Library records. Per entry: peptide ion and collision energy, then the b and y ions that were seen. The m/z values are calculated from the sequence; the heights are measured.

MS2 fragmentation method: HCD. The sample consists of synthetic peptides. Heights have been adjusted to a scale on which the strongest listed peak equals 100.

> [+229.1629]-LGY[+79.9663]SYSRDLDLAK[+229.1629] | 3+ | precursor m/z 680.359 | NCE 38
[343.254, 29] b1
[376.276, 56] y1
[400.276, 8] b2
[447.313, 52] y2
[530.322, 12] y7(2+)
[560.397, 100] y3
[568.771, 16] b7(2+)
[573.838, 17] y8(2+)
[626.284, 40] b8(2+)
[643.305, 9] b3
[655.369, 4] y9(2+)
[675.424, 29] y4
[682.826, 9] b9(2+)
[698.885, 5] y10(2+)
[730.337, 14] b4
[740.340, 73] b10(2+)
[788.508, 22] y5
[796.882, 10] b11(2+)
[820.400, 3] y11(2+)
[832.400, 7] b12(2+)
[848.911, 19] y12(2+)
[903.535, 23] y6
[980.433, 4] b6

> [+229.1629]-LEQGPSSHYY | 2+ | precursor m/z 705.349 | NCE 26
[343.254, 2] b1
[345.145, 9] y2
[472.297, 4] b2
[482.203, 11] y3
[533.280, 100] b8(2+)
[569.235, 3] y4
[600.355, 5] b3
[614.812, 88] b9(2+)
[657.377, 9] b4
[753.320, 2] y6
[754.430, 1] b5
[810.342, 4] y7
[841.462, 14] b6
[928.494, 45] b7
[938.400, 1] y8
[1065.553, 16] b8
[1067.443, 2] y9

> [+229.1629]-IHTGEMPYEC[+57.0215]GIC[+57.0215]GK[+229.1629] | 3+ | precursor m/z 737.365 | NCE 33
[291.184, 1] b3(2+)
[297.168, 13] y3(2+)
[319.695, 3] b4(2+)
[343.254, 5] b1
[353.710, 2] y4(2+)
[376.276, 12] y1
[384.216, 46] b5(2+)
[433.297, 48] y2
[449.736, 42] b6(2+)
[462.236, 3] y6(2+)
[480.313, 10] b2
[498.263, 20] b7(2+)
[579.794, 13] b8(2+)
[581.361, 6] b3
[593.328, 100] y3
[638.382, 4] b4
[644.316, 18] b9(2+)
[656.815, 9] y9(2+)
[706.412, 13] y4
[722.335, 1] y10(2+)
[724.331, 4] b10(2+)
[752.842, 10] b11(2+)
[763.433, 32] y5
[767.425, 39] b5
[898.465, 48] b6
[923.464, 22] y6
[995.518, 1] b7
[1052.507, 8] y7
[1158.582, 3] b8
[1215.570, 2] y8
[1287.624, 4] b9
[1312.623, 3] y9
[1504.676, 1] b11

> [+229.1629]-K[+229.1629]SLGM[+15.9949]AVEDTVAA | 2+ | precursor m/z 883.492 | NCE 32
[161.092, 7] y2
[260.160, 3] y3
[531.823, 36] b6(2+)
[581.357, 40] b7(2+)
[587.428, 11] b1
[645.878, 32] b8(2+)
[674.460, 5] b2
[703.392, 100] b9(2+)
[753.916, 60] b10(2+)
[787.544, 5] b3
[803.450, 18] b11(2+)
[838.968, 10] b12(2+)
[844.566, 4] b4
[991.601, 2] b5
[1062.638, 3] b6
[1161.707, 3] b7
[1290.749, 2] b8
[1405.776, 1] b9